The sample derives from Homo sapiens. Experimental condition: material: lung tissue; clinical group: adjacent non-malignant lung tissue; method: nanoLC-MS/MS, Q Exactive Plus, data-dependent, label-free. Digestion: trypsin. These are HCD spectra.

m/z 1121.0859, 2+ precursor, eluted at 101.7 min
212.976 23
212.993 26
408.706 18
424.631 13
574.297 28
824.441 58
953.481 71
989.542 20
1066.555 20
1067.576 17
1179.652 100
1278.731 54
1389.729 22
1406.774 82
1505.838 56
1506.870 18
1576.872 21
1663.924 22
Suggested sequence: FDVNTSAVQVLIEHIGNLDR via the M+1 peak
How sure: 90%
Competing matches: -
Modified residues: none
Chemical formula: C98H158N28O32
Intensity explained: 83%
Measured neutral mass: 2240.157 Da (M+1 peak)
Marked peaks: {"y5": 574.297, "y7": 824.441, "y8": 953.481, "y18^2": 989.542, "y9": 1066.555, "y10": 1179.652, "y11": 1278.731, "y12-NH3": 1389.729, "y12": 1406.774, "y13": 1505.838, "y14": 1576.872, "y15": 1663.924}